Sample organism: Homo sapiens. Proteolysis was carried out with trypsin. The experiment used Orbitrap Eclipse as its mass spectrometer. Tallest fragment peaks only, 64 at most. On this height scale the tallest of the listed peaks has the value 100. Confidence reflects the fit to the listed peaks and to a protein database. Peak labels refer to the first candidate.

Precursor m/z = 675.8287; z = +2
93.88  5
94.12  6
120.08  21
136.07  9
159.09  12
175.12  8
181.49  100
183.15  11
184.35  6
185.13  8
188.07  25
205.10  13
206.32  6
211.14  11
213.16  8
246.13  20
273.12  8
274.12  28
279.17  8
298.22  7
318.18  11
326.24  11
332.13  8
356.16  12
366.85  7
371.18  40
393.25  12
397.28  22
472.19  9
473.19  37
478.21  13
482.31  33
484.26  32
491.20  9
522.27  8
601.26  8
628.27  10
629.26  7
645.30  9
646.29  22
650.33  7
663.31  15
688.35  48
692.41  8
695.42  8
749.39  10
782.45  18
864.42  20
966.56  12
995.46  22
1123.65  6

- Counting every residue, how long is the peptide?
  Residue count: 11.

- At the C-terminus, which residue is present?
  Tryptophan (W)

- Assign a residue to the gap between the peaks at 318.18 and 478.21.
  Observed 160.03, residue mass 160.03, matched to cysteine (C) with carbamidomethylation.

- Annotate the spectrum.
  {"y1 +W": 205.10, "y2 +L": 318.18, "y3 +C[+57.0215]": 478.21, "y5 +PI": 688.35, "b3 +GNT": 273.12, "b6 +YNI": 663.31, "b6-H2O": 645.30, "b6-NH3": 646.29, "immonium Y": 136.07, "immonium W": 159.09}

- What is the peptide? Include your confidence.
  1. GNTYNIPIC[+57.0215]LW (confidence 0.99)

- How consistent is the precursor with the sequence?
  Using the theoretical m/z of 675.8292, one obtains an error of -0.7 ppm.